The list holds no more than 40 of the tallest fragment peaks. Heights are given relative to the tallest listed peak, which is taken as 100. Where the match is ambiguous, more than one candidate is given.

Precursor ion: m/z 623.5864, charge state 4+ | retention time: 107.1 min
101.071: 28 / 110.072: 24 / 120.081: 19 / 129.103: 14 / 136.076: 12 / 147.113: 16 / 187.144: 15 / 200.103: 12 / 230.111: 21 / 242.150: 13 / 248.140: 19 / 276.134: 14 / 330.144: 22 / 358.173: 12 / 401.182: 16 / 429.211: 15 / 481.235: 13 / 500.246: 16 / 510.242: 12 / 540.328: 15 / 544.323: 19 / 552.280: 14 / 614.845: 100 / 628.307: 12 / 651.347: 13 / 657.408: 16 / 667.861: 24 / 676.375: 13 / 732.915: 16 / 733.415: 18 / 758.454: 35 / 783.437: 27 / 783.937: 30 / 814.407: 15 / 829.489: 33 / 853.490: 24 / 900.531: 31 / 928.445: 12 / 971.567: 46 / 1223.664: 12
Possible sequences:
1) TQQAAQANITLQEQIEAIHK[Carbamidomethyl]AK: tentative, 50%
2) TQQAAQANITLQEQIEAIH[Carbamidomethyl]KAK: doubtful, 25%
3) none of these: doubtful, 25%
Explained peaks (first sequence): imm Q (101.071), imm H (110.072), y1-H2O (129.103), y1 (147.113), b2 (230.111), y6 3+ (242.150), b3 (358.173), b4 (429.211), b5 (500.246), y4 (540.328), b6 (628.307), y11-NH3 2+ (667.861), y11 2+ (676.375), y12 2+ (732.915), y12 2+ isotope (733.415), y13 2+ (783.437), y13 2+ isotope (783.937), y7 (853.490), y10 (1223.664)

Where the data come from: Experimental condition: organism: Gallus gallus; fraction: high-pH fraction 7. The digest was prepared with trypsin. Spectra were acquired by HCD fragmentation; the instrument was Q Exactive.